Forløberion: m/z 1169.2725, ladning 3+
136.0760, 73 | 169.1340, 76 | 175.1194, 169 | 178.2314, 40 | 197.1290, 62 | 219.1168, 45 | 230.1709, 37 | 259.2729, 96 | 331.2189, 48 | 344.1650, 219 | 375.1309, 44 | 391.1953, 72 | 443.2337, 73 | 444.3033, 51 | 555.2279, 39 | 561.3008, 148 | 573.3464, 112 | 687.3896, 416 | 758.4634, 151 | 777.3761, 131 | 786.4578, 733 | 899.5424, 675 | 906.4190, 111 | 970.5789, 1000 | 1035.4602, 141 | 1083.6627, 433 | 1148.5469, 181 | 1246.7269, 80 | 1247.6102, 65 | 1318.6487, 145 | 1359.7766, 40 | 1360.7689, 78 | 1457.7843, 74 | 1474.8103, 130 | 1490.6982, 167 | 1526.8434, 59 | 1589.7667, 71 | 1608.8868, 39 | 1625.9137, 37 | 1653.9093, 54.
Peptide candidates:
1. (tmt)-TLENVLAIYNNPVM(ox)VVGDAVIEESEGITDR (0.99)
Modifications: a TMT 6/10/11-plex tag on the N-terminus and oxidation on M14 | Calculated monoisotopic mass: 3504.7861 Da | Mass error: +2.7 ppm | Matched intensity: 93% | Protein match: Uncharacterized protein YxbC (yxbC, P46327) | Protein positions: 51-80 | Order not shown by the fragments: P12-V15, G17-D18, S24-E25, G26-I27, T28-D29
Peak identities:
| m/z | ion |
|---|---|
| 175.1194 | y1 |
| 391.1953 | y3 |
| 561.3008 | y5 |
| 777.3761 | y7 |
| 906.4190 | y8 |
| 1035.4602 | y9 |
| 1148.5469 | y10 |
| 1247.6102 | y11 |
| 1318.6487 | y12 |
| 1490.6982 | y14 |
| 1589.7667 | y15 |
| 331.2189 | b1 |
| 444.3033 | b2 |
| 573.3464 | b3 |
| 687.3896 | b4 |
| 786.4578 | b5 |
| 899.5424 | b6 |
| 970.5789 | b7 |
| 1083.6627 | b8 |
| 1246.7269 | b9 |
| 1360.7689 | b10 |
| 1474.8103 | b11 |
| 1457.7843 | b11-NH3 |
| 1653.9093 | b13-NH3 |
| 758.4634 | a5 |
| 169.1340 | internal-PV-CO |
| 197.1290 | internal-PV |
| 344.1650 | internal-PVM(ox) |
| 443.2337 | internal-PVM(ox)V |
| 136.0760 | imm. Y |
| 230.1709 | intact tag |

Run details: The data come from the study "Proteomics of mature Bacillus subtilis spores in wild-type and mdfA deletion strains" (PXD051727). Sampled organism(s): Bacillus subtilis PY79. Experimental condition: strain: PY79; material: mature spores; extract: high pH reversed-phase peptide fraction; fraction: 3. The sample was digested using trypsin. Note that the instrument was Orbitrap Fusion.